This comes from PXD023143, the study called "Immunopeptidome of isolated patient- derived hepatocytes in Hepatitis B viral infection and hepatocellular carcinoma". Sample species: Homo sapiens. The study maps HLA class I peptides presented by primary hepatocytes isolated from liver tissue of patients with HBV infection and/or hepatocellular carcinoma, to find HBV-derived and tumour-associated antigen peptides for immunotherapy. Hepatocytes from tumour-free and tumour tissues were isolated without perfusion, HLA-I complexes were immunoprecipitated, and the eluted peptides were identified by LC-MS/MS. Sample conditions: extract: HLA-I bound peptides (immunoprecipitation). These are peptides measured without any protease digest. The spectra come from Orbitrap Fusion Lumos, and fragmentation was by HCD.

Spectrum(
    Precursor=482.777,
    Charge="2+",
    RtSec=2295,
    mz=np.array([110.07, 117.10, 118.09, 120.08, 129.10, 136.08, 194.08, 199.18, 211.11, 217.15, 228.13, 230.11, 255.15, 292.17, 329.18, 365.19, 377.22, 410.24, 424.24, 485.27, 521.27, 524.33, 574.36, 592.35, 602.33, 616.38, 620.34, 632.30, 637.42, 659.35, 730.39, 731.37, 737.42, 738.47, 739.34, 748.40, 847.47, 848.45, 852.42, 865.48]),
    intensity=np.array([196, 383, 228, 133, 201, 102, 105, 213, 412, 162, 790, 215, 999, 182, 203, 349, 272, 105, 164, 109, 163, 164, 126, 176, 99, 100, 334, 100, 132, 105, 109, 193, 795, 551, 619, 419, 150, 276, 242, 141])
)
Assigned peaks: 118.09 is y1 +V, 217.15 is y2 +V, 574.36 is y5 +KTQ, 737.42 is y6 +Y, 865.48 is y7 +Q, 228.13 is b2 +VQ, 620.34 is b5 +YKT, 748.40 is b6 +Q, 847.47 is b7 +V, 424.24 is b7++, 848.45 is y7-NH3, 211.11 is b2-NH3, 602.33 is b5-H2O, 730.39 is b6-H2O, 731.37 is b6-NH3, 592.35 is a5, 230.11 is int(TQ), 292.17 is int(YK), 329.18 is int(TQV), 521.27 is int(QYKT), 136.08 is imm(Y)
Top candidate: VQYKTQVV (near certain, 99%)
Bonds covered: 6 of 7
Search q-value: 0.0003